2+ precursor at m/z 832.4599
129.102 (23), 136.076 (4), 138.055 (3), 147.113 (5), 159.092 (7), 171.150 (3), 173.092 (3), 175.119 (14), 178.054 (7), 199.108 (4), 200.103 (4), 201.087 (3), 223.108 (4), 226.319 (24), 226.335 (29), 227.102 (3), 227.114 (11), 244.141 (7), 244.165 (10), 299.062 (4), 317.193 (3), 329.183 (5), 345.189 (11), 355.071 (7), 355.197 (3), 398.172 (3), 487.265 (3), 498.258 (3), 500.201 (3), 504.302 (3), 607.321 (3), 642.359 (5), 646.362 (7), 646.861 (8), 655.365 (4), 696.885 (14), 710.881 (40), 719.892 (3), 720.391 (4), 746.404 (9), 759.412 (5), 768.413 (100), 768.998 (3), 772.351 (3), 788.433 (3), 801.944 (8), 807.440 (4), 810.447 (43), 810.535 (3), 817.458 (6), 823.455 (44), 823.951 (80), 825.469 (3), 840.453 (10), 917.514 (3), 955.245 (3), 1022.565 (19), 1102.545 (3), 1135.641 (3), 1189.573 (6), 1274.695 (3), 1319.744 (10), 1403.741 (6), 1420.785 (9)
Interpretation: SRTPSLPTPPTREPK
Estimated confidence: 0.99
Chemical formula: C72H122N22O23 | Share of listed intensity explained: 48% | Backbone bonds with an ion: 8 of 14 | Precursor neutral mass: 1662.905 Da | Order not shown by the fragments: S1-R2, P4-S5, P7-T8, P9-R12
Identified fragments:
mz,ion
129.102,y1-H2O
147.113,y1
199.108,TP internal
227.102,EP internal
227.114,b2-NH3
244.141,b2
244.165,y2
317.193,a3
345.189,b3
355.197,y3-H2O
642.359,b6
646.362,b12++
646.861,b12++ isotope
710.881,b13++
759.412,b14++
807.440,y7-NH3
823.455,precursor-H2O++
823.951,precursor-NH3++
840.453,b8
1022.565,y9
1135.641,y10
1274.695,b12-NH3
1319.744,y12
1403.741,b13-NH3
1420.785,y13

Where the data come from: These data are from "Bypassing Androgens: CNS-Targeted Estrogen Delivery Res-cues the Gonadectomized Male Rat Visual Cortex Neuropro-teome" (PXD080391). The sample analysed here came from Rattus norvegicus. Sample details: strain: Brown Norway; material: visual cortex. Peptides were generated by digestion with trypsin. The mass spectrometer was Orbitrap Exploris 480.